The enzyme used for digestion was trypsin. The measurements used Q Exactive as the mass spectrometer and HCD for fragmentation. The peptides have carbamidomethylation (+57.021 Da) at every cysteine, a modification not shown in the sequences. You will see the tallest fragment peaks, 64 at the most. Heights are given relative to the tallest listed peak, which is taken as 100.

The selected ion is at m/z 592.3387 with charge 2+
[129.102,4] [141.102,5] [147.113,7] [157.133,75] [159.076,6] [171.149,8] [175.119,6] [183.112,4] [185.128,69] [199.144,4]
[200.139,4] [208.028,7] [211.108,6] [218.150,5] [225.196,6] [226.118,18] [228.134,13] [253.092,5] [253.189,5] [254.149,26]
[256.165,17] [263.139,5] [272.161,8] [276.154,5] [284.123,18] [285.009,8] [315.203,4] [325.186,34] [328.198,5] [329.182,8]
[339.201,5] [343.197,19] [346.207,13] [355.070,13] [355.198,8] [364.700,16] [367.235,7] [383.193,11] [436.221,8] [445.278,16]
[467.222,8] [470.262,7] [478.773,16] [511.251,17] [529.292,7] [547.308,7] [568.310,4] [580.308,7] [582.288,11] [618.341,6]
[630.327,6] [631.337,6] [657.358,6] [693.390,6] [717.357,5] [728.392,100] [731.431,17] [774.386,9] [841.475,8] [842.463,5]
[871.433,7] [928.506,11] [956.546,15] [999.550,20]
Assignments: 147.11 y1 | 218.15 y2 | 346.21 y3 | 445.28 y4 | 631.34 y6 | 728.39 y7 | 364.70 y7^2+ | 841.48 y8 | 928.51 y9 | 999.55 y10 | 185.13 b2 | 256.17 b3 | 343.20 b4 | 129.10 y1-H2O | 200.14 y2-H2O | 328.20 y3-H2O | 329.18 y3-NH3 | 325.19 b4-H2O | 157.13 a2 | 315.20 a4 | 159.08 internal AS | 228.13 internal VQ | 254.15 internal IAS-H2O | 272.16 internal IAS | 284.12 internal PAD | 383.19 internal PADV | 511.25 internal PADVQ | 582.29 internal PADVQA
Leading candidate: AIASLPADVQAK
Estimated confidence: high
Other possibilities: n/a
Mods: none
Precursor mass error: +1.7 ppm
Explained intensity: 67%
Backbone bonds with an ion: 9 of 11
Observed mass: 1182.663 Da
Residues whose order the peaks leave open: A1-I2, A7-D8